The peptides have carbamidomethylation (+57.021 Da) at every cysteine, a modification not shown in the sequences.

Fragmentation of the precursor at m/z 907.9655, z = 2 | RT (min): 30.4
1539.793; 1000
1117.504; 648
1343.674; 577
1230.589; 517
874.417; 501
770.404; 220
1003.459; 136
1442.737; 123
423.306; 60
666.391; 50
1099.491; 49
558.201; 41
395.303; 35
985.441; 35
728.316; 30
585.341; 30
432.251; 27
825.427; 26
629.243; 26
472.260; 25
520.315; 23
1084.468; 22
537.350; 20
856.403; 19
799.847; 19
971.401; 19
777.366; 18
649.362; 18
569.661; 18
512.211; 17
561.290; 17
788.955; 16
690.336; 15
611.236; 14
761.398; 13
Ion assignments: 432.251 y4, 561.290 y5, 690.336 y6, 777.366 y7, 874.417 y8, 1003.459 y9, 1117.504 y10, 1230.589 y11, 1343.674 y12, 1442.737 y13, 1539.793 y14, 770.404 y14++, 472.260 b4, 585.341 b5, 856.403 y8-H2O, 985.441 y9-H2O, 1099.491 y10-H2O, 761.398 y14-H2O++, 825.427 y15-H2O++, 629.243 internal-PSEEDA
Assignment: FQPVLINEPSEEDAVK 0.99
PTMs: none
Monoisotopic mass: 1813.9098 Da
Error: +3.7 ppm
Bonds covered: 11 of 15
Precursor neutral mass: 1813.916 Da
Stretches of unproven order: F1-Q2, D13-K16

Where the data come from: Species of origin: Arabidopsis thaliana. The protease used was trypsin. Mass spectrometer: Q Exactive.